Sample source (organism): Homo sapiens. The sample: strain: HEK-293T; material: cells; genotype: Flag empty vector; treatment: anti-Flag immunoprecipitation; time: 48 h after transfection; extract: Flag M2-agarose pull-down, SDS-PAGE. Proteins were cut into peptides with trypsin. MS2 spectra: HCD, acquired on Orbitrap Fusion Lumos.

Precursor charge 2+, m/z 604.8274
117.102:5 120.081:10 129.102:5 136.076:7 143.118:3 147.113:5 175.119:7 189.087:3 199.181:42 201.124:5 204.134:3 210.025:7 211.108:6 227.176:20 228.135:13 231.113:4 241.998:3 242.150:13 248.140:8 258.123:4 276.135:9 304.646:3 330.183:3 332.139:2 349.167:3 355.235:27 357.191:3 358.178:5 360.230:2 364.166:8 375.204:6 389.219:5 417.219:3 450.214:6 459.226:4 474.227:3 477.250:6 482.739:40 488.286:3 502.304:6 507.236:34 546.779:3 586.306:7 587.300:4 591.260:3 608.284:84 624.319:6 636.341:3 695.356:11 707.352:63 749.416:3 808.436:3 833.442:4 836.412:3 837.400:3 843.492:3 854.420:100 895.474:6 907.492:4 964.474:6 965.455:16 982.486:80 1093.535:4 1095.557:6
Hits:
  LLQFVTGTC(pam)R (prob. 90%)
Mods: propionamide on C9
Chemical formula: C53H89N15O15S
Theoretical neutral mass: 1207.6383 Da
Explained intensity: 79%
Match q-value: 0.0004
Neutral mass: 1207.640 Da
Interpreted peaks:
m/z 120.08: imm. F
m/z 175.12: y1
m/z 199.18: a2
m/z 201.12: VT internal
m/z 227.18: b2
m/z 242.15: LQ internal
m/z 248.14: QF-CO internal
m/z 276.14: QF internal
m/z 304.65: y5(2+)
m/z 332.14: y2-NH3
m/z 349.17: y2
m/z 355.24: b3
m/z 375.20: QFV internal
m/z 389.22: LQF internal
m/z 450.21: y3
m/z 482.74: y8-H2O(2+)
m/z 488.29: LQFV internal
m/z 502.30: b4
m/z 507.24: y4
m/z 591.26: y5-NH3
m/z 608.28: y5
m/z 707.35: y6
m/z 836.41: y7-H2O
m/z 837.40: y7-NH3
m/z 854.42: y7
m/z 964.47: y8-H2O
m/z 965.46: y8-NH3
m/z 982.49: y8
m/z 1095.56: y9